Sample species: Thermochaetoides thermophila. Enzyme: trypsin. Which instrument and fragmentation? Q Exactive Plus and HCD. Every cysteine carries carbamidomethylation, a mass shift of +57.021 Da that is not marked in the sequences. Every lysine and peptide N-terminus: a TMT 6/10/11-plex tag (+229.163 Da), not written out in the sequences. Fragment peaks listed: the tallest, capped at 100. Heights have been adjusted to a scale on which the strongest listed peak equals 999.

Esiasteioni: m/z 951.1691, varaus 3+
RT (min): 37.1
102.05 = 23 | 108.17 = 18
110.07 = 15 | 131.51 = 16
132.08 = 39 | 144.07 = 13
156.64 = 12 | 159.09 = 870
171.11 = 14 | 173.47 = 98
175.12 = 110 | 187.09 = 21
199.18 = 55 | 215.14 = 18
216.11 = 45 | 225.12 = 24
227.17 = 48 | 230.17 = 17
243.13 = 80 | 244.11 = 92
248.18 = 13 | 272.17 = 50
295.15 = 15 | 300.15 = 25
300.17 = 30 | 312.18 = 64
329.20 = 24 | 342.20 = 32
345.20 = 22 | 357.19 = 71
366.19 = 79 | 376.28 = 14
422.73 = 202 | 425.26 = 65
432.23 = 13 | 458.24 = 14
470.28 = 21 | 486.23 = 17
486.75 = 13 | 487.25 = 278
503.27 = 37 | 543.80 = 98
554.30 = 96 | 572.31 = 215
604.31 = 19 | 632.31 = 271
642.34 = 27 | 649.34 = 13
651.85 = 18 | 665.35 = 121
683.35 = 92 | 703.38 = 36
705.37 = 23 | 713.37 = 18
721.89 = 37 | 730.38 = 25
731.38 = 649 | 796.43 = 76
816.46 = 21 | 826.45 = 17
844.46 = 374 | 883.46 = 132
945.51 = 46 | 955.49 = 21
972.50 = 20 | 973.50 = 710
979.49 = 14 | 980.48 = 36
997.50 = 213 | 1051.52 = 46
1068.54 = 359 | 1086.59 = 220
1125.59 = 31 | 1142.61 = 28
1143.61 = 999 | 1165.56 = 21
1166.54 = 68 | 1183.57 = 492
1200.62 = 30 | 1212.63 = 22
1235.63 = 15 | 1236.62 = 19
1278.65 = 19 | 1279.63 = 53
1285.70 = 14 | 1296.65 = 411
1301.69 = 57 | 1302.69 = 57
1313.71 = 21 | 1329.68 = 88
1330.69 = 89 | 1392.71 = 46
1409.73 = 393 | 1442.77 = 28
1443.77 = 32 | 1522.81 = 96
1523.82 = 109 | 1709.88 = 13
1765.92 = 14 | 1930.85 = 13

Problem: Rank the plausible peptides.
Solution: DSAEVIELGWILLDANSLEELHR (0.99)

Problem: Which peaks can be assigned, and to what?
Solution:
- 175.12: y(1)
- 312.18: y(2)
- 425.26: y(3)
- 554.30: y(4)
- 683.35: y(5)
- 796.43: y(6)
- 883.46: y(7)
- 997.50: y(8)
- 1068.54: y(9)
- 1183.57: y(10)
- 1296.65: y(11)
- 1409.73: y(12)
- 705.37: y(12)²⁺
- 1522.81: y(13)
- 1765.92: y(15)
- 345.20: b(1)
- 432.23: b(2)
- 503.27: b(3)
- 632.31: b(4)
- 731.38: b(5)
- 844.46: b(6)
- 973.50: b(7)
- 1086.59: b(8)
- 1143.61: b(9)
- 1329.68: b(10)
- 1442.77: b(11)
- 295.15: y(2)-NH3
- 979.49: y(8)-H2O
- 980.48: y(8)-NH3
- 1051.52: y(9)-NH3
- 1165.56: y(10)-H2O
- 1166.54: y(10)-NH3
- 1278.65: y(11)-H2O
- 1279.63: y(11)-NH3
- 1392.71: y(12)-NH3
- 713.37: b(5)-H2O
- 826.45: b(6)-H2O
- 955.49: b(7)-H2O
- 1125.59: b(9)-H2O
- 1330.69: b(22)-NH3²⁺
- 604.31: a(4)
- 703.38: a(5)
- 816.46: a(6)
- 945.51: a(7)
- 1301.69: a(10)
- 171.11: int LG
- 199.18: int IL-CO
- 215.14: int IE-CO
- 216.11: int GW-CO
- 225.12: int IE-H2O
- 227.17: int IL
- 243.13: int IE
- 244.11: int GW
- 272.17: int WI-CO
- 300.15: int AEV
- 300.17: int WI
- 342.20: int EVI
- 357.19: int LGW
- 470.28: int LGWI
- 486.23: int ELGW
- 102.05: Imm-E
- 110.07: Imm-H
- 159.09: Imm-W
- 230.17: whole tag
- 1302.69: a(10) iso1
- 1443.77: b(11) iso1
- 1523.82: y(13) iso1

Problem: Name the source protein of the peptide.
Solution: Putative asparagine-rich protein (CTHT_0028470, G0S7Q7, Chaetomium thermophilum), residues 35 to 57.